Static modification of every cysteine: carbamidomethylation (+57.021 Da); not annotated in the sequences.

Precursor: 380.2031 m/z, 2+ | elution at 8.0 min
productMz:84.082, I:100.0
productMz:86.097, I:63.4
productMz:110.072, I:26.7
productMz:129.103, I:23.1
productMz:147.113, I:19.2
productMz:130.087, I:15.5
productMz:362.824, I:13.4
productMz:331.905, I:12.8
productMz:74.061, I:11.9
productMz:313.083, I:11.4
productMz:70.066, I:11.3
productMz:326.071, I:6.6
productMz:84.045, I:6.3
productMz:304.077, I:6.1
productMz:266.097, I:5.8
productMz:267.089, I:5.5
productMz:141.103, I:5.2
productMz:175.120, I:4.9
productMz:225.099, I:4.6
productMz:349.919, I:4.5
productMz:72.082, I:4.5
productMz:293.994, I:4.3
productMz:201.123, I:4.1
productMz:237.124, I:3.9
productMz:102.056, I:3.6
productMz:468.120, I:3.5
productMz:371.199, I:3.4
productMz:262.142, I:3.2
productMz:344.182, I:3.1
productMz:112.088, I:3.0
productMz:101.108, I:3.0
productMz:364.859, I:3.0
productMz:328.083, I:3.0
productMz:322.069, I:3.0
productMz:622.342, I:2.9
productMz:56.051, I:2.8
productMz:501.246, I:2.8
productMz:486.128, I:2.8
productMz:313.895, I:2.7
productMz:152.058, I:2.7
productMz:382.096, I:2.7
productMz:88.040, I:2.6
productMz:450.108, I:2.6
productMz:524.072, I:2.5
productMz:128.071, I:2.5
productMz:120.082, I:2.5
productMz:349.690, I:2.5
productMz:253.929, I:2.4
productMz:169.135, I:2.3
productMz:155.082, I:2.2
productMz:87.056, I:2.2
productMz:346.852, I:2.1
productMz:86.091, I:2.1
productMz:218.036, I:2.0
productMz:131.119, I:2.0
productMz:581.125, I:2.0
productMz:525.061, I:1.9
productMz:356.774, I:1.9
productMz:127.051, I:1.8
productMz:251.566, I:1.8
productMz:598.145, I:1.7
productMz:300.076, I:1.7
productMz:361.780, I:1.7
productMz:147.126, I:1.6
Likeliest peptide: HSLSSTK (90%)
Modifications: none; Chemical formula: C31H54N10O12; Error: -0.8 ppm; Cleavages seen: 3 of 6; Source protein: Huntingtin (HTT, P42858); Location: 1861-1867; Observed mass: 758.392 Da
Annotated peaks: 74.061 immonium T, 84.082 immonium K-NH3, 86.097 immonium L/I, 101.108 immonium K, 110.072 immonium H, 129.103 y1-H2O, 130.087 y1-NH3, 147.113 y1, 225.099 b2, 371.199 precursor-H2O 2+, 622.342 y6

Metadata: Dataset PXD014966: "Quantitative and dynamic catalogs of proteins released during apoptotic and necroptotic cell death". Material from Homo sapiens was analysed. Conditions of this sample: time: 3 h; method: label-free. The peptides result from digestion with trypsin. Peptide fragmentation: HCD.